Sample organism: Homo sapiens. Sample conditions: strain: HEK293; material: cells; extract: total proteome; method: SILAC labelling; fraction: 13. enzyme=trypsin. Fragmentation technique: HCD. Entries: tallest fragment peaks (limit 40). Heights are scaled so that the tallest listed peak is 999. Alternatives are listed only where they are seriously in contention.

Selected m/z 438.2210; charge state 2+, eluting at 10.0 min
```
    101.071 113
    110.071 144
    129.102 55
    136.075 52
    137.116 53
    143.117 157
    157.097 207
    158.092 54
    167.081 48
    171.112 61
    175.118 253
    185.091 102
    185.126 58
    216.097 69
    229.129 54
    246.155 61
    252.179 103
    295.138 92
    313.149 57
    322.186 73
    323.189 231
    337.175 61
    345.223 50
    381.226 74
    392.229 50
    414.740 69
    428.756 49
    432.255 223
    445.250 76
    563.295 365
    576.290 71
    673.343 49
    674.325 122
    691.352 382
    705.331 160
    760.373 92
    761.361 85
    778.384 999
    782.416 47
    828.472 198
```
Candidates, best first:
* PSQMSVAR	almost certain, 99%
Modified residues: none | Monoisotopic mass: 874.4331 Da | Precursor error: -6.4 ppm
Assignments:
  175.118 y1
  246.155 y2
  345.223 y3
  432.255 y4
  563.295 y5
  691.352 y6
  778.384 y7
  185.091 b2
  313.149 b3
  158.092 y1-NH3
  229.129 y2-NH3
  673.343 y6-H2O
  674.325 y6-NH3
  337.175 y6-H2O^2+
  760.373 y7-H2O
  761.361 y7-NH3
  167.081 b2-H2O
  295.138 b3-H2O
  157.097 a2
  143.117 int(VA-CO)
  171.112 int(VA)
  216.097 int(SQ)
  101.071 imm(Q)